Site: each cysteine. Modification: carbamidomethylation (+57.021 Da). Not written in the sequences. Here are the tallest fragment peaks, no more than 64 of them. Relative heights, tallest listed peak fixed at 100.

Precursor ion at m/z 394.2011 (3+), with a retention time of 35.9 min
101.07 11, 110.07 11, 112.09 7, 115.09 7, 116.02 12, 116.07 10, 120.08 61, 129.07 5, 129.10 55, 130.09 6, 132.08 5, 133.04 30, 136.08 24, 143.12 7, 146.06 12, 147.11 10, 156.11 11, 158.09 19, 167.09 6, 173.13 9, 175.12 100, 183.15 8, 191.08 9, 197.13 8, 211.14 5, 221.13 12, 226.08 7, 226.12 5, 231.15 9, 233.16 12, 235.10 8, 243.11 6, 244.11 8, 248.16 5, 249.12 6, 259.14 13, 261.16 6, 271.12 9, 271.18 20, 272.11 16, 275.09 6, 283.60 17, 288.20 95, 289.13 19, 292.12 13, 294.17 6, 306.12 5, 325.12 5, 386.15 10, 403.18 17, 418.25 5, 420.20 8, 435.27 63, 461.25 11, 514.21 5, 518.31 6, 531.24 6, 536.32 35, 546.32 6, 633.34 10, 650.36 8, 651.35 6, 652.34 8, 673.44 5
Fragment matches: 175.12: y1 | 288.20: y2 | 435.27: y3 | 536.32: y4 | 650.36: y5 | 289.13: b2 | 403.18: b3 | 531.24: b4 | 158.09: y1-17 | 271.18: y2-17 | 418.25: y3-17 | 518.31: y4-18 | 633.34: y5-17 | 272.11: b2-17 | 386.15: b3-17 | 514.21: b4-17 | 133.04: a1 | 221.13: internal TF-28 | 233.16: internal FL-28 | 243.11: internal NQ | 249.12: internal TF | 261.16: internal FL | 101.07: imm. Q | 112.09: imm. R-17 | 120.08: imm. F
Suggested sequence: CKNQNTFLR
ID confidence: firm
Mass error: -0.3 ppm
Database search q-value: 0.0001
From protein: Eosinophil cationic protein (RNASE3, P12724)
Species: Homo sapiens
Observed mass: 1179.581 Da
Order not fixed by the main ion series: C1-K2

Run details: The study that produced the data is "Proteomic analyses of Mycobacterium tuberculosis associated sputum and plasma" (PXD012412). Organisms in this study: Mycobacterium tuberculosis and Homo sapiens. Sample details: extract: FASP tryptic digest. Peptides were produced with trypsin as the protease. Note that the data were acquired on Q Exactive with HCD fragmentation.